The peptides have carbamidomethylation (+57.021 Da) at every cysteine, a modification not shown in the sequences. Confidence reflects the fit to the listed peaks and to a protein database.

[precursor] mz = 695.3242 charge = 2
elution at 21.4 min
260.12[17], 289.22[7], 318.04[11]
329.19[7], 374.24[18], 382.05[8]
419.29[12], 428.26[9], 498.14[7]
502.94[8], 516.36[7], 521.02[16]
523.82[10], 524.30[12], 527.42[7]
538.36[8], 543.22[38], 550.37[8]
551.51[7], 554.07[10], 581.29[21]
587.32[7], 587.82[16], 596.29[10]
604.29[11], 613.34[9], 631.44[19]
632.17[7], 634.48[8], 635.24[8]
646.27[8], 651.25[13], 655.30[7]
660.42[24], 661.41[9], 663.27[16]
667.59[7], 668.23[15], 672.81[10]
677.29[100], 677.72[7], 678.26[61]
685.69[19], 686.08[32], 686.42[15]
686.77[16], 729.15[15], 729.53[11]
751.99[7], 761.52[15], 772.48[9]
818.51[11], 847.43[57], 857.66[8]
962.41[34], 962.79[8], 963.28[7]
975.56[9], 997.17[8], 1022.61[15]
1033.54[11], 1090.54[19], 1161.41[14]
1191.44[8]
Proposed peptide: VEAGADPSNATTEK
P(correct): 99%
Modifications: none; Formula: C56H92N16O25; Precursor mass error: -5.8 ppm; Intensity explained: 27%; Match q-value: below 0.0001; Source protein: Uncharacterized protein (AB1Y20_002029, A0AB34JA16); Residues whose order the peaks leave open: V1-E2, P7-S8, N9-K14
Peak identities: 329.19: a4 | 428.26: b5 | 543.22: b6 | 581.29: y12(2+) | 646.27: y6-NH3 | 663.27: y6 | 686.08: parent-H2O(2+) | 847.43: y8 | 962.41: y9 | 1033.54: y10 | 1090.54: y11 | 1161.41: y12

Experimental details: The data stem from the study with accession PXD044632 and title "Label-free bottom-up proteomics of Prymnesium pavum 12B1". Sample from Prymnesium parvum. Sample conditions: strain: 12B1; material: lyophilized cell pellet; extract: tryptic peptides (urea/SDS lysate). Cleaved with trypsin. Spectra were recorded on Orbitrap Fusion using CID fragmentation. Fragment m/z values are accurate only to about 0.5.